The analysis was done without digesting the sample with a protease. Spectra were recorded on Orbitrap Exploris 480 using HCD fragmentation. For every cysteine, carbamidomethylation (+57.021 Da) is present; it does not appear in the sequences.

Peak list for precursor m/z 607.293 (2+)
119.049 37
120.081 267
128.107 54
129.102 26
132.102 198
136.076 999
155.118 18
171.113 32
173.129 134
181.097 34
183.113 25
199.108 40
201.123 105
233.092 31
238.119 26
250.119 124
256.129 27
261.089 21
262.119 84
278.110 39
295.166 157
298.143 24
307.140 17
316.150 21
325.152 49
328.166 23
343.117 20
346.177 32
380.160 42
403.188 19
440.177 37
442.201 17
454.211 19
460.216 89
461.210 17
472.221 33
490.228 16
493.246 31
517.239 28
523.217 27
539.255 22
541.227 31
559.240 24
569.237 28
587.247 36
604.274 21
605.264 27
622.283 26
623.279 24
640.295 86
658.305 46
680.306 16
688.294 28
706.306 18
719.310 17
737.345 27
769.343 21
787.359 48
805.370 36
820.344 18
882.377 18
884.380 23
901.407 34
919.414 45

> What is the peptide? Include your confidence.
VTDSGPTFNYL (prob. 99%)

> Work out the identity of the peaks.
  120.081 immonium F
  132.102 y(1)
  136.076 immonium Y
  171.113 int. PT-CO
  173.129 a(2)
  181.097 int. PT-H2O
  183.113 b(2)-H2O
  199.108 int. PT
  201.123 b(2)
  238.119 int. GPT-H2O
  256.129 int. GPT
  262.119 int. FN
  295.166 y(2)
  298.143 b(3)-H2O
  316.150 b(3)
  328.166 int. PTF-H2O
  346.177 int. PTF
  460.216 int. PTFN
  623.279 int. PTFNY
  640.295 b(7)-H2O
  658.305 b(7)
  737.345 y(6)-NH3
  787.359 b(8)-H2O
  805.370 b(8)
  901.407 b(9)-H2O
  919.414 b(9)

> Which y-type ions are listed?
y1 and y2.

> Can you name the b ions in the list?
b2, b3, b7, b8 and b9.

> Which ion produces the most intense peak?
m/z 136.076 is identified as immonium Y, representing the immonium ion of tyrosine.